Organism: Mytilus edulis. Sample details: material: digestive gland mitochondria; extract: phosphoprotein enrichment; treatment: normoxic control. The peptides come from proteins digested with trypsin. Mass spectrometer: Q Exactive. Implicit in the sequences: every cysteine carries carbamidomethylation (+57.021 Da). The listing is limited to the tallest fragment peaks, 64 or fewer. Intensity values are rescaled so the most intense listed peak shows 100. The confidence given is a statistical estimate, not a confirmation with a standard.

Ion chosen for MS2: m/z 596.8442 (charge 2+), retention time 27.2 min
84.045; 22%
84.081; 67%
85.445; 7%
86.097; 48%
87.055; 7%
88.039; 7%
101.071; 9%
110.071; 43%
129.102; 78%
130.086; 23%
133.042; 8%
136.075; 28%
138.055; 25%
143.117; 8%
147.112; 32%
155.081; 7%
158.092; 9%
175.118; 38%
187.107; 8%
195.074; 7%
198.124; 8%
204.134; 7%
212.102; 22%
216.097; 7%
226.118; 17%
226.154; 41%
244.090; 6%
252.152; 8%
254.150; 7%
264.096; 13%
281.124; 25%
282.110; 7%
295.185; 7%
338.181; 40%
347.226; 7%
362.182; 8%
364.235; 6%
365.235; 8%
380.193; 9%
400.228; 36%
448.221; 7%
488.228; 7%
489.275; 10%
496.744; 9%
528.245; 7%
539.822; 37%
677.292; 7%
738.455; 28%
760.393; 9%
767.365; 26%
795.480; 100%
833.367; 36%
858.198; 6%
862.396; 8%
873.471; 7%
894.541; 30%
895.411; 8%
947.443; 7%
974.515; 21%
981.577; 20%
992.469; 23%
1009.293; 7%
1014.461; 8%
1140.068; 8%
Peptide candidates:
* NPSVGPLKPQR (prob. 0.99)
Molecular formula: C52H89N17O15 | Explained intensity: 44% | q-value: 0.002 | Protein's organism: Mytilus edulis | Observed mass: 1191.674 Da | Order taken from the database: P6-K8, P9-Q10
Ions assigned:
84.045: imm. Q-17
84.081: imm. K-17
86.097: imm. L/I
87.055: a(1)
101.071: imm. Q
158.092: y(1)-17
175.118: y(1)
195.074: b(2)-17
212.102: b(2)
254.150: internal VGP
281.124: b(3)-18
282.110: b(3)-17
380.193: b(4)-18
400.228: y(3)
539.822: y(10)(2+)
738.455: y(6)
795.480: y(7)
873.471: b(9)-17
894.541: y(8)
981.577: y(9)